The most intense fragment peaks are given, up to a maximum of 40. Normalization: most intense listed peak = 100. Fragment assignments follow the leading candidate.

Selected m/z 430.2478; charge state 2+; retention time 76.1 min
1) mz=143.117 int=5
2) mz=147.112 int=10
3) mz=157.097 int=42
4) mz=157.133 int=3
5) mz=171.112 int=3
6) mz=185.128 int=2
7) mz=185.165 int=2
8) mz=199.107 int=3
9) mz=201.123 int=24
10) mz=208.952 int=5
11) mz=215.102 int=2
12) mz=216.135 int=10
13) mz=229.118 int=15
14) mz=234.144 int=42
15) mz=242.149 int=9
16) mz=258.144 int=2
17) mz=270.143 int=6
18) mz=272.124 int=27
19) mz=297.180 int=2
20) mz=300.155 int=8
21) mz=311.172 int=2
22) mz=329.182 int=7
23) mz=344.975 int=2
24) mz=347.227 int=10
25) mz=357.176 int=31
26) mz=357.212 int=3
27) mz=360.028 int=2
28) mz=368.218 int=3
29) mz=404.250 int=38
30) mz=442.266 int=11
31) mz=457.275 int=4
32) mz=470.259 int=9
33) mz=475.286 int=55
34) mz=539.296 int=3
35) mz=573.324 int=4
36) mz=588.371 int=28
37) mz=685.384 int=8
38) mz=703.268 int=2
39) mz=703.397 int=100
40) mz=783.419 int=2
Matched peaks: 147.112: y(1) +K; 234.144: y(2) +S; 347.227: y(3) +L; 404.250: y(4) +G; 475.286: y(5) +A; 588.371: y(6) +L; 703.397: y(7) +D; 157.097: b(2) +GV; 272.124: b(3) +D; 216.135: y(2)-H2O; 457.275: y(5)-H2O; 685.384: y(7)-H2O; 143.117: GL-CO internal; 157.133: LA-CO internal; 171.112: GL internal; 185.128: LA internal; 201.123: LS internal; 215.102: VD internal; 229.118: DL internal; 242.149: LAG internal; 258.144: GLS internal; 300.155: DLA internal; 329.182: AGLS internal; 357.176: DLAG internal
Candidate: GVDLAGLSK
Confidence: near certain, 99%
Formula: C37H66N10O13
Calculated monoisotopic mass: 858.4811 Da
Share of listed intensity explained: 89%
Backbone bonds with an ion: 7 of 8
Protein match: Sugar kinase (B9G79_14790, A0A1Z3NBE3)
Location: 65-73
Precursor neutral mass: 858.481 Da

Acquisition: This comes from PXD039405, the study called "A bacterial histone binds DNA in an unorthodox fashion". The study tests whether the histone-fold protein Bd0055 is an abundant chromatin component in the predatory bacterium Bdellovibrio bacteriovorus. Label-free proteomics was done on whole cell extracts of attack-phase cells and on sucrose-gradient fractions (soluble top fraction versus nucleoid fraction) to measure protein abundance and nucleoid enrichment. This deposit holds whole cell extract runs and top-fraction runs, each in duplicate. Sample conditions: organism: Bdellovibrio bacteriovorus; material: cells; extract: whole cell extract; method: Q Exactive, HCD, 120 min gradient. Proteins were proteolysed with trypsin. Precursor fragmentation: HCD.